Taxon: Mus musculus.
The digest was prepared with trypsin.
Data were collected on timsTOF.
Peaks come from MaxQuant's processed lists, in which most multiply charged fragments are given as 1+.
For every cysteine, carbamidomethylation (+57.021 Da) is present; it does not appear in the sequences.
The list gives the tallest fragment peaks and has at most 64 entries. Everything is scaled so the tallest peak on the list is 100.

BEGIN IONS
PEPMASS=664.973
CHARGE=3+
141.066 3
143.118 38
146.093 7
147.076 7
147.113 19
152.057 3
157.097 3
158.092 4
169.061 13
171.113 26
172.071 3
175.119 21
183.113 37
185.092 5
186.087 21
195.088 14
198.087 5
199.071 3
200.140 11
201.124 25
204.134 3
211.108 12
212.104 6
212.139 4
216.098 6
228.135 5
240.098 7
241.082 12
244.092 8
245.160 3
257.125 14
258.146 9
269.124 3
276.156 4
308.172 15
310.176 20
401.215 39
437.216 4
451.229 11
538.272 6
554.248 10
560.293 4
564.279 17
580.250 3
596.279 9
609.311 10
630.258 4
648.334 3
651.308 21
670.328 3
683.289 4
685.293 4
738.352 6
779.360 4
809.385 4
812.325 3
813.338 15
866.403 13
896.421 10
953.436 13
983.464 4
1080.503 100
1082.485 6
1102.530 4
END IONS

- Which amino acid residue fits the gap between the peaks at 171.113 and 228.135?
  Gap of 57.022 observed, consistent with residue mass 57.021 for glycine (G).

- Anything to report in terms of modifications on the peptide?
  None.

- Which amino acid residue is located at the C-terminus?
  R, arginine.

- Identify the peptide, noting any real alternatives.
  - AVGQGNEEQPSSAEAHPER: near certain, 99%

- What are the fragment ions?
  1080.503 (y10) | 401.215 (y3) | 143.118 (a2) | 171.113 (b2) | 175.119 (y1) | 200.140 (a3) | 896.421 (y8) | 609.311 (y5) | 596.279 (y11-NH3^2) | 738.352 (y6) | 538.272 (y4) | 228.135 (b3) | 809.385 (y7) | 158.092 (y1-NH3) | 983.464 (y9)

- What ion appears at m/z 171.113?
  The m/z 171.113 peak is b2, meaning the first 2 residues (AV), charge 1+.